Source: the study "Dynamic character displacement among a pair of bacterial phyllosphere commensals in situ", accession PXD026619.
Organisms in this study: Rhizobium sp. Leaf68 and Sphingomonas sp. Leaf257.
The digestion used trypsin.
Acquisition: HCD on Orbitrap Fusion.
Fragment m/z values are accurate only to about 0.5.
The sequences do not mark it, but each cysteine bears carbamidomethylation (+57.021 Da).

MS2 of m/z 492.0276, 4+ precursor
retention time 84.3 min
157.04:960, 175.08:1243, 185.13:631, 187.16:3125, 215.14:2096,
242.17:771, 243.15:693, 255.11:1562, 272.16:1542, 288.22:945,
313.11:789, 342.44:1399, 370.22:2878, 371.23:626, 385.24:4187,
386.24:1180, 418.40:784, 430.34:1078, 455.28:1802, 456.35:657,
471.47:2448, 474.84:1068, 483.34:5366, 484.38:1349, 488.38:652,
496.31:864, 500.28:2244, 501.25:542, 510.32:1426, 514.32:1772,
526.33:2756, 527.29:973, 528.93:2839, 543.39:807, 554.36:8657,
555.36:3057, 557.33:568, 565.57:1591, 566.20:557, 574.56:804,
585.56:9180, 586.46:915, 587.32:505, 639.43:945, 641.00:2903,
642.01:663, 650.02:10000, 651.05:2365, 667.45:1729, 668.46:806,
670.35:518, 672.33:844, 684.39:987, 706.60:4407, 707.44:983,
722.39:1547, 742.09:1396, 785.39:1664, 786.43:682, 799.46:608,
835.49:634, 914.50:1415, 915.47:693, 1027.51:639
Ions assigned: 175.08 [y1]; 242.17 [b5^2]; 255.11 [y2-NH3]; 272.16 [y2]; 370.22 [b4]; 371.23 [b4 iso1]; 385.24 [y3]; 386.24 [y3 iso1]; 455.28 [b9^2 or a5]; 471.47 [y8^2 or y12^3]; 483.34 [b5]; 484.38 [b5 iso1]; 500.28 [y4]; 501.25 [y4 iso1]; 526.33 [a6]; 528.93 [y9^2]; 554.36 [b6]; 555.36 [b6 iso1]; 565.57 [b16^3]; 585.56 [y10^2]; 639.43 [a7]; 641.00 [y11-H2O^2]; 650.02 [y11^2]; 667.45 [b7]; 668.46 [b7 iso1]; 672.33 [y6]; 706.60 [y12^2]; 742.09 [y13^2]; 785.39 [y7]; 786.43 [y7 iso1]
Proposed sequence: RAAALALELDRLGDDLPR
Confidence: 0.99
Other possibilities: none found
Calculated monoisotopic mass: 1964.0803 Da | Cleavages seen: 12 of 17 | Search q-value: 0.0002 | Observed mass: 1964.081 Da | Order not shown by the fragments: R1-A4, D10-R11, G13-D14